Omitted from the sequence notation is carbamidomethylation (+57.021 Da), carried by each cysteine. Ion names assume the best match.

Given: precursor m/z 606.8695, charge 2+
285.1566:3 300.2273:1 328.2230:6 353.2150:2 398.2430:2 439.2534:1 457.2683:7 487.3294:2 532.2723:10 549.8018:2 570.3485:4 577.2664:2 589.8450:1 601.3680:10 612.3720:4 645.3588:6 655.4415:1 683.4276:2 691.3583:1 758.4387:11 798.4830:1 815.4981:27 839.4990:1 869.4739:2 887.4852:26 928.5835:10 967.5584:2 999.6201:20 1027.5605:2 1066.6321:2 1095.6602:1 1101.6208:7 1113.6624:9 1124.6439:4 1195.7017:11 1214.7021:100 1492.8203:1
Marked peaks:
| m/z | ion |
|---|---|
| 815.4981 | y(6) |
| 999.6201 | y(8) |
| 928.5835 | y(7) |
| 601.3680 | y(5) |
| 1113.6624 | y(9) |
| 612.3720 | b(5) |
| 285.1566 | b(3) |
| 487.3294 | y(4) |
| 1066.6321 | b(9) |
| 967.5584 | b(8) |
| 398.2430 | b(4) |
| 839.4990 | b(7) |
Best candidate: VNALK(+86.04)NLQVK 90%
Modified residues: hydroxyisobutyrylation on K5; Bond coverage: 9 of 9; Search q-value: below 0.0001; Source protein: Nucleosome assembly protein 1-like 1 (Nap1l1, P28656)

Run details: The sample analysed here came from Mus musculus. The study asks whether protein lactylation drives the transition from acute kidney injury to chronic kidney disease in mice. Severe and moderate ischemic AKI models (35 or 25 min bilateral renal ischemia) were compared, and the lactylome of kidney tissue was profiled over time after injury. Sample details: material: kidney. The peptides result from digestion with trypsin. Spectrometer: timsTOF Pro. Fragment m/z values are singly charged equivalents where a charge could be assigned, and as recorded otherwise.